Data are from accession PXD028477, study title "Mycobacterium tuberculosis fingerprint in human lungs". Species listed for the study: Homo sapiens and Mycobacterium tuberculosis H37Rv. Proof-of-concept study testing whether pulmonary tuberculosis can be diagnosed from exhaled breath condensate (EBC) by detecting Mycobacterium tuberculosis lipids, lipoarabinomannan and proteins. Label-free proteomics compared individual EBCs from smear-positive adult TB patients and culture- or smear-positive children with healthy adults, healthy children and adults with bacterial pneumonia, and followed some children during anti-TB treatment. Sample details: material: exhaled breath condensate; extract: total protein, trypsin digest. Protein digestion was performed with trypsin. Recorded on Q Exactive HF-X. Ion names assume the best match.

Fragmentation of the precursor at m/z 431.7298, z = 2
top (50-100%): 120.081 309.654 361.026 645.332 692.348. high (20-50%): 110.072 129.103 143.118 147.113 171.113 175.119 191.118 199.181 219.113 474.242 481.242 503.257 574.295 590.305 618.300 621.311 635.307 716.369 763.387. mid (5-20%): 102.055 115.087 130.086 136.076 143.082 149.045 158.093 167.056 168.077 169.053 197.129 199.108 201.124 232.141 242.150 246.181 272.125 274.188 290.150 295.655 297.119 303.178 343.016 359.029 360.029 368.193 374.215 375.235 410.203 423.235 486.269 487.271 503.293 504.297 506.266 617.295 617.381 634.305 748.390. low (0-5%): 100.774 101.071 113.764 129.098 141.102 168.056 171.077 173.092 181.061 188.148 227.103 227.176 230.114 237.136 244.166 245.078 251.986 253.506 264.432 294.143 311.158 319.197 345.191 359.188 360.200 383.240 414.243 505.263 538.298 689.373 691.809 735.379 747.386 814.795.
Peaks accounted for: {"Q immonium": 101.071, "F immonium": 120.081, "a2": 143.118, "y1-NH3": 158.093, "b2": 171.113, "y1": 175.119, "y2": 232.141, "b3": 242.150, "int(AAF)": 290.150, "y5 2+": 311.158, "y3": 360.200, "y4": 474.242, "b5": 503.257, "y5": 621.311, "y6": 692.348, "y7": 763.387}
Rank 1: VAAFNQGR, 99%
Modified residues: none | Theoretical neutral mass: 861.4457 Da | Precursor error: -0.8 ppm | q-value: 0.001 | Measured neutral mass: 861.445 Da | Termini: one end was not made by the enzyme